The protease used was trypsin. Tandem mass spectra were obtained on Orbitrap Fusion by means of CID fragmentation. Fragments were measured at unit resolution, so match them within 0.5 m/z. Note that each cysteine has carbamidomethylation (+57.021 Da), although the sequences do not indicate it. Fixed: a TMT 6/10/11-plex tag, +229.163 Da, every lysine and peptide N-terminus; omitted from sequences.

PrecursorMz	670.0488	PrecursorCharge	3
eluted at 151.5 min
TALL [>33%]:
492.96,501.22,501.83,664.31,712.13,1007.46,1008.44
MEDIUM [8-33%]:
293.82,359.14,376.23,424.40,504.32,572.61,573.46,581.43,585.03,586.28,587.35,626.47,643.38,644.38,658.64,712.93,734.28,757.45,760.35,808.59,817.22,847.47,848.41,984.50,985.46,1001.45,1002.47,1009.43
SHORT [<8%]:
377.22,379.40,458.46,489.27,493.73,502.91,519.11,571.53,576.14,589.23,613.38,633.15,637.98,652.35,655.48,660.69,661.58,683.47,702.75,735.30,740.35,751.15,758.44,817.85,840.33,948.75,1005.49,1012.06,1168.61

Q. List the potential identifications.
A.
1. EVIYICPFNGPIK [secure]

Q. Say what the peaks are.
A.
y3++: 293.82
b1: 359.14
y1: 376.23
y1 isotope: 377.22
b5++: 424.40
y2: 489.27
y7++: 501.22
b6++: 504.32
y8++: 581.43
y3: 586.28
y3 isotope: 587.35
b8++: 626.47
y9++: 637.98
y4: 643.38
prec-H2O+++: 664.31
b9++: 683.47
b10++: 712.13
b4: 734.28
b4 isotope: 735.30
y5-NH3: 740.35
y5: 757.45
b11++: 760.35
b5: 847.47
y7-NH3: 984.50
y7: 1001.45
b6: 1007.46

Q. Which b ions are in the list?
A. b1, b4, b5, b6, b8, b9, b10 and b11.

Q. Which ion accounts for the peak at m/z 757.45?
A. The signal at m/z 757.45 is annotated y5: the last 5 residues (NGPIK), charge 1+.